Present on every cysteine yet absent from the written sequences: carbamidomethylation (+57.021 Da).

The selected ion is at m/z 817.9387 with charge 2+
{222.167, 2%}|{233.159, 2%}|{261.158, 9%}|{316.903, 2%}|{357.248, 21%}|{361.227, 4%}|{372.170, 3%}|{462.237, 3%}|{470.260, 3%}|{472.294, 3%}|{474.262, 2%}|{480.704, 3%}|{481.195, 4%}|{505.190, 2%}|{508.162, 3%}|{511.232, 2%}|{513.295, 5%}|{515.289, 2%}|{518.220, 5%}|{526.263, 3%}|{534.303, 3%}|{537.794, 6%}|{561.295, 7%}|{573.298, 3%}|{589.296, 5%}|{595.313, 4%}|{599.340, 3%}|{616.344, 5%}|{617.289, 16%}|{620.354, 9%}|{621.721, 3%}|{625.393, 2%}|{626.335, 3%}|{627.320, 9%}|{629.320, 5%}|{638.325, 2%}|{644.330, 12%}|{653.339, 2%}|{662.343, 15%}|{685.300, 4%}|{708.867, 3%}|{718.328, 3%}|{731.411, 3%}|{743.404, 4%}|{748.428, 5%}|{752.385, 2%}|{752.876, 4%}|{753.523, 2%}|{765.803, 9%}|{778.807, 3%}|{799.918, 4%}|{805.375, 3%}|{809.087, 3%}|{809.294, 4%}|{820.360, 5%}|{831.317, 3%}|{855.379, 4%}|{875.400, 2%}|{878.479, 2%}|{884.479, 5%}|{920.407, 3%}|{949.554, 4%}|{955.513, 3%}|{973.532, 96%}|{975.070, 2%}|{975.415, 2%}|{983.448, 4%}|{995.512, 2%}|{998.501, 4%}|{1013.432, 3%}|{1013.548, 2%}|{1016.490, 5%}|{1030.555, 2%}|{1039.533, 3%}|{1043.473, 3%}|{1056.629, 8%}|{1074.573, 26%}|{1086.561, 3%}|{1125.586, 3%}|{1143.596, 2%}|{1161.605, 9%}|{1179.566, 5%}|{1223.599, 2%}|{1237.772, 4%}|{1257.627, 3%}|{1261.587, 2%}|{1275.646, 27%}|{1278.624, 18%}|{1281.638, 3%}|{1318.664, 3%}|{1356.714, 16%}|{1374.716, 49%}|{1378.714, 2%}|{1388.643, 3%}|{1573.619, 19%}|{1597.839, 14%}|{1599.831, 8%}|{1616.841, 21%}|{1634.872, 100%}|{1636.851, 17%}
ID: LFVNSTPQEYVPLK
Confidence: firm
Calculated mass: 1633.8716 Da | Precursor error: -5.3 ppm | Cleavages seen: 9 of 13 | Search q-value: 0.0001 | Species: Periconia digitata | Observed mass: 1633.863 Da
Marked peaks:
| m/z | ion |
|---|---|
| 1634.872 | prec+ |
| 973.532 | y8+ |
| 1374.716 | y12+ |
| 1275.646 | y11+ |
| 1074.573 | y9+ |
| 357.248 | y3+ |
| 1278.624 | b11+ |
| 617.289 | internal-PQEYV |
| 1356.714 | y12-H2O+ |
| 662.343 | b6+ |
| 644.330 | b6-H2O+ |
| 1161.605 | y10+ |
| 261.158 | b2+ |
| 561.295 | b5+ |
| 537.794 | y9++ |
| 1179.566 | b10+ |
| 748.428 | y6+ |
| 518.220 | internal-PQEY |
| 1016.490 | b9+ |
| 629.320 | y11-H2O++ |
| 998.501 | b9-H2O+ |
| 752.876 | y13-NH3++ |
| 955.513 | y8-H2O+ |
| 1257.627 | y11-H2O+ |
| 1261.587 | b11-NH3+ |
| 474.262 | b4+ |
| 1143.596 | y10-H2O+ |
| 752.385 | y13-H2O++ |
| 638.325 | y11++ |
| 233.159 | a2+ |

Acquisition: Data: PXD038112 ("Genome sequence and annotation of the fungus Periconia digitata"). The biological source of the sample is Periconia digitata. Digestion of the proteins employed trypsin. Recorded on timsTOF Pro.